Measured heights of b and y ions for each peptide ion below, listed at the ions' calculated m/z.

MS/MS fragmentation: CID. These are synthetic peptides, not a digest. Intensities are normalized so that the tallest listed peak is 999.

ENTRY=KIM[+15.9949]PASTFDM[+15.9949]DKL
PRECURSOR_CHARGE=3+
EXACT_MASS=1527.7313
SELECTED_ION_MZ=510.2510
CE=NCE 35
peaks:
279.159 <75> [b5++]
375.224 <25> [y3]
389.222 <100> [b3]
392.681 <125> [y6++]
443.205 <125> [y7++]
486.274 <100> [b4]
504.247 <200> [b9++]
557.312 <50> [b5]
570.766 <75> [y10++]
577.765 <25> [b10++]
635.278 <75> [b11++]
637.286 <200> [y5]
644.344 <75> [b6]
699.326 <999> [b12++]
700.825 <175> [y12++]
745.391 <75> [b7]
784.355 <75> [y6]
892.460 <25> [b8]
$$$$

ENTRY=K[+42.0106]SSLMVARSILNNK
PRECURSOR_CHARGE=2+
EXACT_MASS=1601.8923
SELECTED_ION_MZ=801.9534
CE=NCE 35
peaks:
258.145 <100> [b2]
261.156 <170> [y2]
345.177 <140> [b3]
375.199 <260> [y3]
422.754 <10> [y7++]
458.261 <80> [b4]
488.283 <360> [y4]
501.774 <60> [b9++]
507.806 <60> [y9++]
558.316 <80> [b10++]
573.327 <40> [y10++]
589.301 <90> [b5]
601.367 <100> [y5]
614.858 <100> [b11++]
629.869 <100> [y11++]
671.879 <310> [b12++]
673.385 <320> [y12++]
688.399 <360> [y6]
716.901 <130> [y13++]
728.901 <150> [b13++]
759.407 <130> [b7]
844.500 <220> [y7]
915.537 <699> [y8]
1002.540 <150> [b9]
1014.605 <390> [y9]
1115.624 <919> [b10]
1145.646 <320> [y10]
1228.708 <999> [b11]
1258.730 <70> [y11]
1342.751 <470> [b12]
1345.762 <110> [y12]
1432.794 <30> [y13]
1456.794 <180> [b13]
$$$$

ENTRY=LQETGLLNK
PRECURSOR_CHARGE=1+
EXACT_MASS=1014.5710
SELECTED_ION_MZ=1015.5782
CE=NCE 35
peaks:
371.193 <50> [b3]
374.240 <250> [y3]
472.240 <40> [b4]
487.324 <140> [y4]
529.262 <80> [b5]
544.345 <390> [y5]
642.346 <500> [b6]
645.393 <999> [y6]
755.430 <490> [b7]
774.436 <649> [y7]
869.473 <190> [b8]
902.494 <50> [y8]
$$$$

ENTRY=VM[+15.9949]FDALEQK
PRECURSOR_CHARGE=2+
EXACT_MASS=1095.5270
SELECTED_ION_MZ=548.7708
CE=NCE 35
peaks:
247.111 <260> [b2]
275.171 <50> [y2]
294.671 <10> [y5++]
394.180 <50> [b3]
404.214 <70> [y3]
425.719 <20> [y7++]
499.237 <280> [y8++]
509.206 <80> [b4]
517.298 <160> [y4]
580.244 <30> [b5]
588.335 <110> [y5]
693.328 <90> [b6]
703.362 <190> [y6]
822.370 <70> [b7]
850.430 <999> [y7]
950.429 <40> [b8]
997.466 <40> [y8]
$$$$

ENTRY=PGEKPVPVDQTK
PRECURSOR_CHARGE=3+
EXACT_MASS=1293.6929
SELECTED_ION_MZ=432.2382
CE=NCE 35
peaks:
147.113 <20> [y1]
155.081 <20> [b2]
248.160 <10> [y2]
255.140 <40> [b5++]
284.124 <70> [b3]
295.661 <40> [y5++]
304.674 <430> [b6++]
344.187 <999> [y6++]
353.200 <80> [b7++]
376.219 <50> [y3]
393.721 <50> [y7++]
402.734 <80> [b8++]
412.219 <260> [b4]
442.248 <10> [y8++]
460.248 <50> [b9++]
491.246 <220> [y4]
506.295 <30> [y9++]
509.272 <50> [b5]
524.277 <40> [b10++]
570.817 <30> [y10++]
574.801 <20> [b11++]
590.314 <210> [y5]
599.327 <180> [y11++]
608.340 <410> [b6]
687.367 <589> [y6]
883.488 <30> [y8]
$$$$